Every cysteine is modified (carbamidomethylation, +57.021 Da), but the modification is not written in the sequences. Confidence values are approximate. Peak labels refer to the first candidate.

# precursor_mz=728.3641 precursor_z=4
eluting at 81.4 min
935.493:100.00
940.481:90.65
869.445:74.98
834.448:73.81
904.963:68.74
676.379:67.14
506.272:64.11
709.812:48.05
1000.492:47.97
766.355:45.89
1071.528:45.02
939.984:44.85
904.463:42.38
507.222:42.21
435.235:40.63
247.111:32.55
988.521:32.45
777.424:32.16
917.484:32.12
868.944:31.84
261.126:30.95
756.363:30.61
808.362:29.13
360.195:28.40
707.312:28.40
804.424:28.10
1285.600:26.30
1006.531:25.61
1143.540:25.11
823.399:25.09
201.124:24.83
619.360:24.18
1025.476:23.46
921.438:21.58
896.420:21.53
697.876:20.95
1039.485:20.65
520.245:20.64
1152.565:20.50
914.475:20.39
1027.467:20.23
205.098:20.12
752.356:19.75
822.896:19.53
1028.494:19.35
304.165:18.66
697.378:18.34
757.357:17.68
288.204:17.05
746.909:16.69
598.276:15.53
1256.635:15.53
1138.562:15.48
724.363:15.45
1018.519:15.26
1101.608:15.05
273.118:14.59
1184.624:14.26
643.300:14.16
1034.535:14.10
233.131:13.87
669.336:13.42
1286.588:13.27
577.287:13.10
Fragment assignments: 935.493 -> y(9), 834.448 -> y(8), 676.379 -> y(6), 506.272 -> y(4), 709.812 -> b(12)^2, 766.355 -> b(13)^2, 435.235 -> y(3), 988.521 -> y(10)-H2O, 777.424 -> y(7), 917.484 -> y(9)-H2O, 261.126 -> internal-IM[Oxidation], 804.424 -> y(15)^2, 1006.531 -> y(10), 823.399 -> b(14)^2 iso1, 619.360 -> y(5), 896.420 -> b(15)^2, 822.896 -> b(14)^2, 746.909 -> y(14)^2, 1101.608 -> y(11)-H2O, 643.300 -> b(11)-H2O^2, 233.131 -> internal-IM[Oxidation]-CO
Suggested sequence: VMLM[Dioxidation]PEDKPETDLIM[Oxidation]IATGTGIAPYR (likely, 75%) or VM[Dioxidation]LMPEDKPETDLIM[Oxidation]IATGTGIAPYR (long shot, 15%)
The site of the modification is ambiguous.
Species: Ectocarpus siliculosus

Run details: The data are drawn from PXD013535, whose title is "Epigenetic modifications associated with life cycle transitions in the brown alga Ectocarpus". Sample from Ectocarpus siliculosus. Experimental condition: strain: Ec32; material: histones from isolated nuclei; extract: acid-extracted histones, SDS-PAGE gel band, protease digest. The proteins were cleaved with trypsin. Fragmentation: HCD; instrument: Q Exactive HF-X.